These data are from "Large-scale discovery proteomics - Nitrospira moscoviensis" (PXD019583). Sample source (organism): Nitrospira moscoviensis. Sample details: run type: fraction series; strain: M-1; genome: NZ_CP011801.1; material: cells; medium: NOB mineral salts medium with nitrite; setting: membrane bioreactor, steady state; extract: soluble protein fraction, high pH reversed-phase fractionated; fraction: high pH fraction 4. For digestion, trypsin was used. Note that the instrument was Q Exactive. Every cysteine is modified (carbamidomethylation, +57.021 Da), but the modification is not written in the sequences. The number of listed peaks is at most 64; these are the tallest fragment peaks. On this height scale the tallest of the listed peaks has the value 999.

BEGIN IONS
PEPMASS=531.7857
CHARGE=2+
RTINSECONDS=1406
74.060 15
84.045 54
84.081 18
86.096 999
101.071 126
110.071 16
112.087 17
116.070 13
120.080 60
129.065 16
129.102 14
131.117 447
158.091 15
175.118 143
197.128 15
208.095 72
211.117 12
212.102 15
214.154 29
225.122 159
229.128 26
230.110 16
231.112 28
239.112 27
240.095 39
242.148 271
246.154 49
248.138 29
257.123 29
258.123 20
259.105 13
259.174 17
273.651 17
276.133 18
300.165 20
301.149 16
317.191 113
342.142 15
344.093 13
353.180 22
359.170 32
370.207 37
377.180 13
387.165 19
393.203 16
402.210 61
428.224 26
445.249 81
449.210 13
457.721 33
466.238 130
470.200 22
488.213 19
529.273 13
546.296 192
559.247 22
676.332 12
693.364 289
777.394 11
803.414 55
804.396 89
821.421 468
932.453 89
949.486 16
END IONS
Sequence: LQQFTQAAR (0.99)
Modified residues: none
Calculated monoisotopic mass: 1061.5618 Da
Error: -4.6 ppm
Matched intensity: 80%
Cleavages seen: 8 of 8
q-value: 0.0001
Neutral mass: 1061.557 Da
Stretches of unproven order: none
Matched peaks:
74.060,imm. T
84.045,imm. Q-NH3
86.096,imm. L/I
101.071,imm. Q
112.087,imm. R-NH3
120.080,imm. F
158.091,y1-NH3
175.118,y1
212.102,internal-TQ-H2O
214.154,a2
225.122,b2-NH3
229.128,y2-NH3
230.110,internal-TQ
242.148,b2
246.154,y2
248.138,internal-QF-CO
257.123,internal-QQ
273.651,y5++
276.133,internal-QF
300.165,y3-NH3
301.149,internal-TQA
317.191,y3
353.180,b3-NH3
359.170,internal-QFT-H2O
370.207,b3
377.180,internal-QFT
402.210,y7-H2O++
428.224,y4-NH3
445.249,y4
466.238,y8-H2O++
529.273,y5-NH3
546.296,y5
676.332,y6-NH3
693.364,y6
803.414,y7-H2O
804.396,y7-NH3
821.421,y7
932.453,y8-NH3
949.486,y8